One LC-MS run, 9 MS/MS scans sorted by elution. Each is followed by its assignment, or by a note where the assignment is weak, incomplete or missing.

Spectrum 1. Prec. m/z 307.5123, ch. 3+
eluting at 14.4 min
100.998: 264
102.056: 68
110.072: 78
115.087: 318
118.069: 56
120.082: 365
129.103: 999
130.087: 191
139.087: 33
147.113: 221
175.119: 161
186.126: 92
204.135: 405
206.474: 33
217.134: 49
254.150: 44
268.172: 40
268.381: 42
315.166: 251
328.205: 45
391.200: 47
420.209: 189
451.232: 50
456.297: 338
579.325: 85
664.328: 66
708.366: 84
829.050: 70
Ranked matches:
  KKPFSEGK, probability 85%
  something unlisted, probability 15%
PTMs: none | Calculated mass: 919.5127 Da | Mass error: +2.6 ppm | Order not fixed by the main ion series: P3-F4, S5-E6
Assignments: {"102.056": "E immonium", "120.082": "F immonium", "129.103": "b2++", "130.087": "y1-NH3", "147.113": "y1", "186.126": "y2-H2O", "204.135": "y2", "315.166": "y3-H2O", "420.209": "y4", "664.328": "y6"}

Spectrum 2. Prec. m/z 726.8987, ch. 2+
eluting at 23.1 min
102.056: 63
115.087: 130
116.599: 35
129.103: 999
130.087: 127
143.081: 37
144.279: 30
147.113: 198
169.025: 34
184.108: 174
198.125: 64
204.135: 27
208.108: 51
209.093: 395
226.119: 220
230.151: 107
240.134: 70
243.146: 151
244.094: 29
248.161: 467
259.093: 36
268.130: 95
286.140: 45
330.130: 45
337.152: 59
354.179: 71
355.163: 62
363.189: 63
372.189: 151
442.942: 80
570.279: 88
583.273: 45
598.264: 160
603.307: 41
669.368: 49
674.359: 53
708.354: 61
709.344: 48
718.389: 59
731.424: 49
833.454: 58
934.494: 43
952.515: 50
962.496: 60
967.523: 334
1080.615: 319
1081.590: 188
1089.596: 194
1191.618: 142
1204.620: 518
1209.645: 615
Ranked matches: no reliable match

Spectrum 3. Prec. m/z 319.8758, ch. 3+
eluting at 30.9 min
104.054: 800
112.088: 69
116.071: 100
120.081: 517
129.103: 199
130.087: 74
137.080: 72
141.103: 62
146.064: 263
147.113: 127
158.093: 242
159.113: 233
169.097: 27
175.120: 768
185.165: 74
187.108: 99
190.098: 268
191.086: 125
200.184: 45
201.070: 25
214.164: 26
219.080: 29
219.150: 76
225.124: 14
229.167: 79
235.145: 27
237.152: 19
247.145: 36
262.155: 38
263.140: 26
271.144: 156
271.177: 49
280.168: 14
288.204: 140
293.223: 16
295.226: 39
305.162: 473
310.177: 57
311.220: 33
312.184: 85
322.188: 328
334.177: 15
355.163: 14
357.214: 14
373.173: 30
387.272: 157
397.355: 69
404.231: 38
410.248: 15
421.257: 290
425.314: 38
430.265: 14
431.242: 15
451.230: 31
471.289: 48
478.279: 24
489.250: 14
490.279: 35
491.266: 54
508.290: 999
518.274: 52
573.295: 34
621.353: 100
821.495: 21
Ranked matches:
  LKDTIVLR, probability 35%
  something unlisted, probability 65%
Assignments: {"112.088": "R-NH3 immonium", "158.093": "y1-NH3", "175.120": "y1", "271.177": "y2-NH3", "288.204": "y2", "357.214": "b3", "387.272": "y3"}

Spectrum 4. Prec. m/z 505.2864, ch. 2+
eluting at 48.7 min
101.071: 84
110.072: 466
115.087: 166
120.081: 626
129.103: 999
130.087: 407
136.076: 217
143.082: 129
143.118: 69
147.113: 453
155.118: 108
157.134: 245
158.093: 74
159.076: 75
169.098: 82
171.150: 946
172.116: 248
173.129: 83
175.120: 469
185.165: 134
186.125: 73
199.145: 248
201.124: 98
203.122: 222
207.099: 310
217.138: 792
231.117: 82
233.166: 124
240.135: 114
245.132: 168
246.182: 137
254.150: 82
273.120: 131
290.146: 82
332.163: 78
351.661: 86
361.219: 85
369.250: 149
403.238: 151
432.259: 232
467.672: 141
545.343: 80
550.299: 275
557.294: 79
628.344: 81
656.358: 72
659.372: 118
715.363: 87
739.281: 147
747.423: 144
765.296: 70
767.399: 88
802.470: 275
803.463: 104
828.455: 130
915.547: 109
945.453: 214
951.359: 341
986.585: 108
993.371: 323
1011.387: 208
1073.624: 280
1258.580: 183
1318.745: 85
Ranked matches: unknown

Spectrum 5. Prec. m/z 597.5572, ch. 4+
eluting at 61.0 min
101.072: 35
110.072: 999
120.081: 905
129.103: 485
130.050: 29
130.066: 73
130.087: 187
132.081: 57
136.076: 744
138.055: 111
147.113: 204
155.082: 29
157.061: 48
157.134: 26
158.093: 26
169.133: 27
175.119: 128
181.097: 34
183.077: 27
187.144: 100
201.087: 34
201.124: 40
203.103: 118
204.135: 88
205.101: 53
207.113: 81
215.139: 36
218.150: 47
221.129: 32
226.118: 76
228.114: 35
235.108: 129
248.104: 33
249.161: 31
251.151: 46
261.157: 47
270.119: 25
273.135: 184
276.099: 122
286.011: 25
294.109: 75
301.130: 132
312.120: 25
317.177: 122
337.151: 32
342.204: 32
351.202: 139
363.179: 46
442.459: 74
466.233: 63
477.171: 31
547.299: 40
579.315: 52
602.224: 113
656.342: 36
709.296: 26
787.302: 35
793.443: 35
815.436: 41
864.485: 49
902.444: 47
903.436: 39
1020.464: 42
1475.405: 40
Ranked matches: unknown

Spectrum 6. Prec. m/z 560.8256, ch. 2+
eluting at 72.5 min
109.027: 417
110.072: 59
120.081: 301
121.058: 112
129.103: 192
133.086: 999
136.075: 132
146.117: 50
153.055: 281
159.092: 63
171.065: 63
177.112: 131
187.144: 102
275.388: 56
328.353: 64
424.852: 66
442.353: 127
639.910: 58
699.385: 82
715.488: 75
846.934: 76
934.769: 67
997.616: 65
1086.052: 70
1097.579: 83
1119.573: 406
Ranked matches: no confident match

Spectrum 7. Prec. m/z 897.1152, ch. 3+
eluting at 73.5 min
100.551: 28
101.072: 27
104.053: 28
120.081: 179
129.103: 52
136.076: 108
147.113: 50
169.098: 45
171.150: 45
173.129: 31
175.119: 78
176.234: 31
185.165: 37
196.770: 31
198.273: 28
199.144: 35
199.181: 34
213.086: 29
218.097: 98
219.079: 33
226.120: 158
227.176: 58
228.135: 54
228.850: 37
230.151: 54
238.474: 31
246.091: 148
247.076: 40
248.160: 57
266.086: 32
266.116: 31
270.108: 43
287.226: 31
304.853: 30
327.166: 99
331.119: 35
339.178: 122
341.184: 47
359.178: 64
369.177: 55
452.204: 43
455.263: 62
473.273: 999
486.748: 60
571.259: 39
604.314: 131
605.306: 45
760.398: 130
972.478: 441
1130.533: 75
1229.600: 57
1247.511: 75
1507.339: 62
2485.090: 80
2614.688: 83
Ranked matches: not identified

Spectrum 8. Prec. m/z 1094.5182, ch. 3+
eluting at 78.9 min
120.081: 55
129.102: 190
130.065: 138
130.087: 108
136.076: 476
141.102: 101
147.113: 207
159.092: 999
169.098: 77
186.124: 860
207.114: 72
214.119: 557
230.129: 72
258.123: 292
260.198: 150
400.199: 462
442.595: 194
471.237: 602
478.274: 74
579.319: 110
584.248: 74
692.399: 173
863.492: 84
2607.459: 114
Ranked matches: no reliable match

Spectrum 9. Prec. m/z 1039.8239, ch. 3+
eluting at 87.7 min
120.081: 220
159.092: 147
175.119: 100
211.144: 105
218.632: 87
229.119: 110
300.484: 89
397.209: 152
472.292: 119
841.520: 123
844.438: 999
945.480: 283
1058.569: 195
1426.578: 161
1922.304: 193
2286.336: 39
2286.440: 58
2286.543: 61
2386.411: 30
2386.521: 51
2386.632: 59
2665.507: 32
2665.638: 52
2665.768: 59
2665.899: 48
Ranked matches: no confident match

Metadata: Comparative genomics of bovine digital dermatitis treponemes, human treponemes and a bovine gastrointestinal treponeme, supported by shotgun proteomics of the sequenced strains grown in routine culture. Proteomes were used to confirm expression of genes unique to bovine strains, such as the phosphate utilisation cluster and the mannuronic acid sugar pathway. Sample details: material: cell pellet. Digestion enzyme: trypsin. Measurements were performed with Q Exactive as the instrument.